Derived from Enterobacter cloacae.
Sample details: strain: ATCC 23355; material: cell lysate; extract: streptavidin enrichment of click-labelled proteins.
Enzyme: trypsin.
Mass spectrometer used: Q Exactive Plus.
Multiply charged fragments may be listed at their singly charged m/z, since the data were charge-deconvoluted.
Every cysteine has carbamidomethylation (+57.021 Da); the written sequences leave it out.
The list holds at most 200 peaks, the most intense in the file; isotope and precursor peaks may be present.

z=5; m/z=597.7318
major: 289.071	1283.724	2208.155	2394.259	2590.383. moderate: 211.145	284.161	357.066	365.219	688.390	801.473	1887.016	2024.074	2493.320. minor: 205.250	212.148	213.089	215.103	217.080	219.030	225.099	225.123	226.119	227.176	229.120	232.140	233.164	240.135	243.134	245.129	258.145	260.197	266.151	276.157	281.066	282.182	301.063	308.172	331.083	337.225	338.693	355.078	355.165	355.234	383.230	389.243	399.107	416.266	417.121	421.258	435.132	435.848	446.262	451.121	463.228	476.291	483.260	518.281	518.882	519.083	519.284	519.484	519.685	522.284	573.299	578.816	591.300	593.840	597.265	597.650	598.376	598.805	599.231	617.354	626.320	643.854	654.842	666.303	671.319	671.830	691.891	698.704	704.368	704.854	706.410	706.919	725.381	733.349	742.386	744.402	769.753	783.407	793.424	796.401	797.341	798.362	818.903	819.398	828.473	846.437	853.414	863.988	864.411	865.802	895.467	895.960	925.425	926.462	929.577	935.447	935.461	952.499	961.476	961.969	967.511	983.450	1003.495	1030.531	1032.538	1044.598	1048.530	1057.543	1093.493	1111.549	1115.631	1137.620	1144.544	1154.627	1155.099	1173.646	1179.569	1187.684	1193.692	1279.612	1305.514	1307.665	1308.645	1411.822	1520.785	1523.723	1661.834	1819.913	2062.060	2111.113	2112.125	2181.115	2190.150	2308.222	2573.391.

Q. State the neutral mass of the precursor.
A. Subtract 1.00728 from the m/z and multiply the result by 5: 2983.623 Da.

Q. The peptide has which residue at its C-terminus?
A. K (lysine).

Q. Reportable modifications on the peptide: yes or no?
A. No, there is none to report.

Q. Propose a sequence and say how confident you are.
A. ALPLPVSVPSHCALMKPAADKLAVELEK
Certainty: 0.99

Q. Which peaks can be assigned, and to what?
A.
mz,ion
211.145,internal LP
212.148,internal LP M+1
225.099,internal SH
225.123,internal EL-H2O
229.120,internal VE
240.135,internal PAA
243.134,internal EL
258.145,y2-H2O+
266.151,internal PVS-H2O
276.157,y2+
282.182,b3+
284.161,internal PVS
355.165,internal PAAD
383.230,internal PVSV
389.243,y3+
483.260,internal PAADK
518.281,y4+
593.840,y11++
617.354,y5+
666.303,internal PSHCAL
688.390,y6+
704.368,y19+++
706.410,y13++
769.753,y21+++
801.473,y7+
828.473,y15++
863.988,y16++
929.577,y8+
1044.598,y9+
1115.631,y10+
1283.724,y12+
1411.822,y13+
1887.016,y17+
2024.074,y18+
2111.113,y19+
2112.125,y19+ M+1
2190.150,y20-H2O+
2208.155,y20+
2394.259,y22+
2493.320,y23+
2590.383,y24+

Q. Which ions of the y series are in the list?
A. y2, y3, y4, y5, y6, y7, y8, y9, y10, y11, y12, y13, y15, y16, y17, y18, y19, y20, y21, y22, y23 and y24.

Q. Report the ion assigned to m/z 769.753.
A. m/z 769.753 is due to y21+++, that is, the last 21 residues (VPSHCALMKPAADKLAVELEK), charge 3+.